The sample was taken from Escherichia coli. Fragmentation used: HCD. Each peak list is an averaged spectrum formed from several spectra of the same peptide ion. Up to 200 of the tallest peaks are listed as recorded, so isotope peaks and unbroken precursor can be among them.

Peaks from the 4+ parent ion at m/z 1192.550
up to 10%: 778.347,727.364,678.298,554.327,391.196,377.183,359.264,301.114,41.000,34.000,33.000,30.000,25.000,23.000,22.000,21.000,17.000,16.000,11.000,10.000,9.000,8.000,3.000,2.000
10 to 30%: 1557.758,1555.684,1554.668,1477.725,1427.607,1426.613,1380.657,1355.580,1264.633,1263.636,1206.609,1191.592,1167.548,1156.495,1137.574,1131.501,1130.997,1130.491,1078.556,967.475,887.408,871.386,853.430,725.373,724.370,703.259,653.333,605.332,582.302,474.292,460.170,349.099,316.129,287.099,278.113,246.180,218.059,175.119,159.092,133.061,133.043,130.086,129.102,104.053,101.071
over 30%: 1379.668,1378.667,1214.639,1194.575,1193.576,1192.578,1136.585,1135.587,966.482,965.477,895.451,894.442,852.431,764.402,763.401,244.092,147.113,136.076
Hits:
- DQSQEDPREAQAAQWELNYVALDGNIGC[+57.0215]MVN[+0.9840]GAGLAMGTMDIVK | fairly confident
Modified residues: carbamidomethylation on C28 and deamidation on N31; Molecular formula: C200H316N56O71S4; Theoretical neutral mass: 4766.1721 Da; Matched intensity: 77%; Protein: Succinate--CoA ligase [ADP-forming] subunit beta (sucC, P0A836); Location: 234-277; Protein's organism: Escherichia coli
Fragment annotation:
m/z 147.11: y1
m/z 246.18: y2
m/z 359.26: y3
m/z 474.29: y4
m/z 605.33: y5
m/z 763.40: y7
m/z 894.44: y8
m/z 965.48: y9
m/z 1078.56: y10
m/z 1135.59: y11
m/z 1206.61: y12
m/z 1263.64: y13
m/z 1378.67: y14
m/z 1477.73: y15
m/z 244.09: b2
m/z 703.26: b6
m/z 1156.50: b10
m/z 1355.58: b12
m/z 678.30: b12^2
m/z 1426.61: b13
m/z 1554.67: b14
m/z 1130.49: b19^2
m/z 129.10: y1-18
m/z 130.09: y1-17
m/z 218.06: int(GC[+57.0215])
m/z 278.11: int(NY)
m/z 287.10: int(DGN)
m/z 301.11: int(N[+0.9840]GAG)
m/z 316.13: int(WE)
m/z 349.10: int(GC[+57.0215]M)
m/z 377.18: int(NYV)
m/z 391.20: int(LNY)
m/z 460.17: int(SQED)
m/z 582.30: int(PREAQ)
m/z 653.33: int(PREAQA)
m/z 101.07: Q immonium
m/z 104.05: M immonium
m/z 133.04: C(cam) immonium
m/z 136.08: Y immonium
m/z 159.09: W immonium
m/z 764.40: y7 M+1
m/z 895.45: y8 M+1
m/z 966.48: y9 M+1
m/z 967.48: y9 M+2
m/z 1131.00: b19^2 M+1
m/z 1131.50: b19^2 M+2
m/z 1136.59: y11 M+1
m/z 1137.57: y11 M+2
m/z 1264.63: y13 M+1
m/z 1379.67: y14 M+1
m/z 1380.66: y14 M+2
m/z 1427.61: b13 M+1
m/z 1555.68: b14 M+1